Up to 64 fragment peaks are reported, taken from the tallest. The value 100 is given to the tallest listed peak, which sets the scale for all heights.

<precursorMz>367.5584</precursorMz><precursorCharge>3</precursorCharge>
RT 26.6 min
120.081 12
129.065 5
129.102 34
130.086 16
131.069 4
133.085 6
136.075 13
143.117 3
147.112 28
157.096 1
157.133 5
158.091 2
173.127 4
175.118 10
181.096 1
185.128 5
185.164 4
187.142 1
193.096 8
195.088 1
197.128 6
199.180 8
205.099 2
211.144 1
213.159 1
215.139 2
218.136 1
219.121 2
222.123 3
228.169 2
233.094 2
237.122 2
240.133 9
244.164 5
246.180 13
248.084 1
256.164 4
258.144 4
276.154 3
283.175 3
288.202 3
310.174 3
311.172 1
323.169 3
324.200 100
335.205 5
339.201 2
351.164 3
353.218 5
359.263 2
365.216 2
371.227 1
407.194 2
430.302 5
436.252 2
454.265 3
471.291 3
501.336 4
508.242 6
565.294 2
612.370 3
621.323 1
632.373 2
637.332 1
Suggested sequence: EKLTQAAIVK (secure)
PTMs: none
Formula: C49H89N13O15
Calculated monoisotopic mass: 1099.6601 Da
Share of listed intensity explained: 34%
Taxon: Mus musculus
Observed mass: 1099.653 Da
Ion assignments: y1 = 147.11; y2 = 246.18; y3 = 359.26; y4 = 430.30; y5 = 501.34; b2 = 258.14; b3 = 371.23; y1-H2O = 129.10; y1-NH3 = 130.09; y2-H2O = 228.17; y6-NH3 = 612.37; b2-H2O = 240.13; b3-H2O = 353.22; b4-H2O = 454.27; int(AAI) = 256.16; int(KLTQ) = 471.29

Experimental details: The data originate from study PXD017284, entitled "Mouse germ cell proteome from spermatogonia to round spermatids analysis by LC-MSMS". The sample was sourced from Mus musculus. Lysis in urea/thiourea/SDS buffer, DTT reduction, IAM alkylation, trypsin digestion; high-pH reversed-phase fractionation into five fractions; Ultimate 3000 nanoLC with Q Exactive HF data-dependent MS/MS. Conditions of this sample: material: male germ cells; fraction: fraction 2. Protease: trypsin. Tandem mass spectra were obtained on Q Exactive HF by means of HCD fragmentation.